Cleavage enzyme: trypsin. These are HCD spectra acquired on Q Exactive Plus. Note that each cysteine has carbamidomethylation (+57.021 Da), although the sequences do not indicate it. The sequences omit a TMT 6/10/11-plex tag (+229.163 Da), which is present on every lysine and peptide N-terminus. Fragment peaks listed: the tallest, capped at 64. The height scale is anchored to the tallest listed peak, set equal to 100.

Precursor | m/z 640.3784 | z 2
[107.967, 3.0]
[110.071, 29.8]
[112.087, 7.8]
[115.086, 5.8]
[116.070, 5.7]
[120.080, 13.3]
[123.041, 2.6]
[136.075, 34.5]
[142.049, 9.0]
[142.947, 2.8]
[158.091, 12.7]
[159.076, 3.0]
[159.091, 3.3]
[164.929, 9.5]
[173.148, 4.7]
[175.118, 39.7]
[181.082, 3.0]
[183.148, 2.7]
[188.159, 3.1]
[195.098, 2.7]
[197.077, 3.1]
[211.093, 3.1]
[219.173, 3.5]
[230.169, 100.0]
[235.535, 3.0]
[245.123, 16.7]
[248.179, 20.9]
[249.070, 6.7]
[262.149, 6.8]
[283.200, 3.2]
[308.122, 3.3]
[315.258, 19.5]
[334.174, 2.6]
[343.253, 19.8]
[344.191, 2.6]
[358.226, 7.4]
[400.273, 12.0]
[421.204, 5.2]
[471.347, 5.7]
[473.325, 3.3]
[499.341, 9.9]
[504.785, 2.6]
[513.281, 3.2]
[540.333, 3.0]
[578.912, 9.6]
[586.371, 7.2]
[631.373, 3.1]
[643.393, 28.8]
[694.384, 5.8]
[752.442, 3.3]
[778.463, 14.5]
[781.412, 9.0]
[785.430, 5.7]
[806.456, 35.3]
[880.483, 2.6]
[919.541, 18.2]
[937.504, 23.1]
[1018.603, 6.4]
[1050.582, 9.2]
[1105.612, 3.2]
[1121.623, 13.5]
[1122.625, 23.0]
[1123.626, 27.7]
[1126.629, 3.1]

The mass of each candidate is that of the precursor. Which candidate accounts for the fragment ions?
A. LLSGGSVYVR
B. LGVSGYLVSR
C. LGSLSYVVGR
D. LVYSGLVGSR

LGVSGYLVSR (B). Number of matched b and y ions: 3 for A, 14 for B, 5 for C and 5 for D.

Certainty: confident
Peaks accounted for: {"R-17 immonium": 112.087, "Y immonium": 136.075, "y1-17": 158.091, "y1": 175.118, "cleaved tag": 230.169, "y2-17": 245.123, "y2": 262.149, "int SGY": 308.122, "a1": 315.258, "int GYL": 334.174, "b1": 343.253, "y3-17": 344.191, "b2": 400.273, "int SGYL": 421.204, "a3": 471.347, "b3": 499.341, "b4": 586.371, "p-18^2": 631.373, "b5": 643.393, "y6": 694.384, "a6": 778.463, "y7": 781.412, "b6": 806.456, "y8": 880.483, "b7": 919.541, "y9": 937.504, "b8": 1018.603}